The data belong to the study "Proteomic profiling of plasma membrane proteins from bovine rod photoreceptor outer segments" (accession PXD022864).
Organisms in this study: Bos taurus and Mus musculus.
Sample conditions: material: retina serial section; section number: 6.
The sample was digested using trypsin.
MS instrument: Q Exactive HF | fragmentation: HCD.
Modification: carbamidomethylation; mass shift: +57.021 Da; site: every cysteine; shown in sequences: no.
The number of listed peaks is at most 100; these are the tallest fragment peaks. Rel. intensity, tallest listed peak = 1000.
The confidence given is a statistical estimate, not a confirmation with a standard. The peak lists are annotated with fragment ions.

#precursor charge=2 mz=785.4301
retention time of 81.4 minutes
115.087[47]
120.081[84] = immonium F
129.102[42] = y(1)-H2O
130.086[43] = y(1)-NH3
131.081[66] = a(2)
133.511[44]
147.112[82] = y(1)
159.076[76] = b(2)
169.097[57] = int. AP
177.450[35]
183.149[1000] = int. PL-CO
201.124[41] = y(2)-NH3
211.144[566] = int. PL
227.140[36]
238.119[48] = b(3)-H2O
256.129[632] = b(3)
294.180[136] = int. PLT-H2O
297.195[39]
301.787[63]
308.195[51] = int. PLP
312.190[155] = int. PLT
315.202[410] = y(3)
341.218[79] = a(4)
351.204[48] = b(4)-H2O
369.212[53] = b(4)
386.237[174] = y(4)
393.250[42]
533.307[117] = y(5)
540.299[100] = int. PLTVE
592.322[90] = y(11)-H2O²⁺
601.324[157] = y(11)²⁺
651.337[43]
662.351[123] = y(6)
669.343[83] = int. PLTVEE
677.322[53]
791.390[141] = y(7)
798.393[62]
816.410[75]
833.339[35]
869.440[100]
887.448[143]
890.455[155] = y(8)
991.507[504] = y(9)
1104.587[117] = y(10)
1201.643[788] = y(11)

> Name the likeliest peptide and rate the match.
SAPLPLTVEEFAPAK (0.99)

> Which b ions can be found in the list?
b2, b3 and b4.

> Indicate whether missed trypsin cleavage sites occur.
Count: 0.

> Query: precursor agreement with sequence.
The expected m/z is 785.4298, making the error +0.4 ppm.

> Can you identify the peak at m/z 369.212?
Ion b(4) is the peak at m/z 369.212: the first 4 residues (SAPL), charge 1+.